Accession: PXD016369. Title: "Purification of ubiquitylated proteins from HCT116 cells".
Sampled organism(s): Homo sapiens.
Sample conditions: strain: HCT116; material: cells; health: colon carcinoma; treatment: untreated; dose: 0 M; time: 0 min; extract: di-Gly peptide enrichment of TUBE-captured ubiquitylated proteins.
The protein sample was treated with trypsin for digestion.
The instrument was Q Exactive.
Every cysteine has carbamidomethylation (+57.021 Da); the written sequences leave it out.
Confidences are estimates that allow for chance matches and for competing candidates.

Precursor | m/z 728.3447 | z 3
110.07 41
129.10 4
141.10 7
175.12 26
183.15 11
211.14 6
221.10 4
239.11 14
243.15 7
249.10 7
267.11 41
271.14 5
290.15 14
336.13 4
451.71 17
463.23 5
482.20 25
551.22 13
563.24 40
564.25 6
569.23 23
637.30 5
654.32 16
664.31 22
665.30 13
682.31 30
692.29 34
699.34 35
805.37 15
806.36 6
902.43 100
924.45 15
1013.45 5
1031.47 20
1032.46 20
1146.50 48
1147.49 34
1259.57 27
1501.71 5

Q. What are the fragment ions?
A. y1 +R at 175.12 | y2 +D at 290.15 | y5 +GSE at 563.24 | y6 +E at 692.29 | y7 +L at 805.37 | y8 +P at 902.43 | y8++ at 451.71 | y9 +E at 1031.47 | y10 +D at 1146.50 | y11 +I at 1259.57 | y12 +K[GG] at 1501.71 | b2 +HE at 267.11 | b5 +SGA at 482.20 | b6 +S at 569.23 | b7 +I at 682.31 | b8 +K[GG] at 924.45 | y9-H2O at 1013.45 | b2-H2O at 249.10 | b3-H2O at 336.13 | b6-H2O at 551.22 | b7-H2O at 664.31 | a2 at 239.11 | a7 at 654.32 | internal PL-CO at 183.15 | internal PL at 211.14 | imm. H at 110.07

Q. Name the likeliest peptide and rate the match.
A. {"HESGASIK[GG]IDEPLEGSEDR": "almost certain"}

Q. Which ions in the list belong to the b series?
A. b2, b5, b6, b7 and b8.

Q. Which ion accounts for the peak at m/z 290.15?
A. The ion observed at m/z 290.15 is y2. It represents the last 2 residues (DR), charge 1+.

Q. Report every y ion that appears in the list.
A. y1, y2, y5, y6, y7, y8, y9, y10, y11 and y12.

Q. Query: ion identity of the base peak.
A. The ion y8 accounts for m/z 902.43: the last 8 residues (PLEGSEDR), charge 1+.